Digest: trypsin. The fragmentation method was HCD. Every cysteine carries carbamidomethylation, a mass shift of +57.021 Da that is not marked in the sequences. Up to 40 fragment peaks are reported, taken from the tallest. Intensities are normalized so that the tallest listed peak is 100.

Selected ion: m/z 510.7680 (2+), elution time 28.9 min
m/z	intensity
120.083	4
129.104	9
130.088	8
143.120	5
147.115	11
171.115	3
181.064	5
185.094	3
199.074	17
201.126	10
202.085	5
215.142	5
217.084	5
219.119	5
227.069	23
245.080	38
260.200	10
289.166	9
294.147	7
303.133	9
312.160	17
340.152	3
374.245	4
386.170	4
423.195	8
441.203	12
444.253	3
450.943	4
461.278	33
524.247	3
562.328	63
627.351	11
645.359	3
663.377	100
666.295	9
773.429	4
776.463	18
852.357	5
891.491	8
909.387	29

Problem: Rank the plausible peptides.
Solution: EN[+0.9840]ITTSNLK
P(correct): 0.99

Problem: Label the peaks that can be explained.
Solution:
mz,ion
147.115,y1 +K
260.200,y2 +L
374.245,y3 +N
461.278,y4 +S
562.328,y5 +T
663.377,y6 +T
776.463,y7 +I
891.491,y8 +N[+0.9840]
245.080,b2 +EN[+0.9840]
129.104,y1-H2O
130.088,y1-NH3
444.253,y4-NH3
645.359,y6-H2O
227.069,b2-H2O
340.152,b3-H2O
441.203,b4-H2O
217.084,a2
202.085,internal SN
215.142,internal IT
303.133,internal TSN

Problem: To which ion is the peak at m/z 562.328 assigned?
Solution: The signal at m/z 562.328 is annotated y5: the last 5 residues (TSNLK), charge 1+.